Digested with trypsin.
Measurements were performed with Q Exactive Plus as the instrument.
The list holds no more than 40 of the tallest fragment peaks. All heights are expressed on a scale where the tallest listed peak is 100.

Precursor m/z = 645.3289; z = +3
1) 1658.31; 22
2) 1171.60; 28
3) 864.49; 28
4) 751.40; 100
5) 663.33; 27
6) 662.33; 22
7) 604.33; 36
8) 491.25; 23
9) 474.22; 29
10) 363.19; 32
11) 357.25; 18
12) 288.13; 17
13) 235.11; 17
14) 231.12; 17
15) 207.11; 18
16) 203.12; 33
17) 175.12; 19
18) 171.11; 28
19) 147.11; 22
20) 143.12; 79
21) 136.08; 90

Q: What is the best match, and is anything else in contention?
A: AVMVSFQSGYLFIQTDK
Chance of being right: 0.99

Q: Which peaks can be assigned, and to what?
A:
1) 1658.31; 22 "?"
2) 1171.60; 28 "y10"
3) 864.49; 28 "y7"
4) 751.40; 100 "y6"
5) 663.33; 27 "?"
6) 662.33; 22 "?"
7) 604.33; 36 "y5"
8) 491.25; 23 "y4"
9) 474.22; 29 "y4-NH3"
10) 363.19; 32 "y3"
11) 357.25; 18 "?"
12) 288.13; 17 "?"
13) 235.11; 17 "internal-SF"
14) 231.12; 17 "internal-VM"
15) 207.11; 18 "internal-SF-CO"
16) 203.12; 33 "internal-VM-CO"
17) 175.12; 19 "?"
18) 171.11; 28 "b2"
19) 147.11; 22 "y1"
20) 143.12; 79 "a2"
21) 136.08; 90 "imm Y"

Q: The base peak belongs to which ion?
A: Peak m/z 751.40 -> y6: the last 6 residues (FIQTDK), charge 1+.

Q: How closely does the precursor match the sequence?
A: m/z (calc) = 645.3291; error = -0.3 ppm.